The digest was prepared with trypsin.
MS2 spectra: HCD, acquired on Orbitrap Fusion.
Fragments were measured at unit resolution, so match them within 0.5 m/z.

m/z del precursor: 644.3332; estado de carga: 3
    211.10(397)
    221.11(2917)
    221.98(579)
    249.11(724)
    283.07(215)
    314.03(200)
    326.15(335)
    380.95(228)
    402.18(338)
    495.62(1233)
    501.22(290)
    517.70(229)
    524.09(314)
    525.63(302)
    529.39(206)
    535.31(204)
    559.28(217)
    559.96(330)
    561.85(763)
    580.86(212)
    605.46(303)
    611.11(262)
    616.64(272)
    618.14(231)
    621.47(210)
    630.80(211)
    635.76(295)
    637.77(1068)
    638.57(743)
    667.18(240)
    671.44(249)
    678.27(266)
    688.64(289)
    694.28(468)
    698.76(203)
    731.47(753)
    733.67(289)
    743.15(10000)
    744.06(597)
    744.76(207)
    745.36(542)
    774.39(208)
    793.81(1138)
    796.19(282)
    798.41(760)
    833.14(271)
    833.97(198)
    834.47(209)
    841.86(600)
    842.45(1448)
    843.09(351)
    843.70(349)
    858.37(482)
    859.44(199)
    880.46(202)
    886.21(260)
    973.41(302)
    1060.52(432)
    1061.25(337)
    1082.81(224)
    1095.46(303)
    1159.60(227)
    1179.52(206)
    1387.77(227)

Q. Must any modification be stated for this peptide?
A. Modifications to report: none.

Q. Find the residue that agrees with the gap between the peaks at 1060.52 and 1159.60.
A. Measured gap 99.08 versus residue mass 99.07: a match to valine (V).

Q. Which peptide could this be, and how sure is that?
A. TFPTPLDVSNKDDVAVGR
Estimated confidence: 0.99

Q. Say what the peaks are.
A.
  221.11 a2
  249.11 b2
  402.18 y4
  495.62 y14+++
  501.22 y5
  637.77 y12++
  694.28 y13++
  731.47 y7
  743.15 y14++
  793.81 y15++
  973.41 y9
  1060.52 y10
  1159.60 y11
  1387.77 y13

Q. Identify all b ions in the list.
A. b2.

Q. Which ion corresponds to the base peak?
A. Peak at m/z 743.15, assigned y14++: the last 14 residues (PLDVSNKDDVAVGR), charge 2+.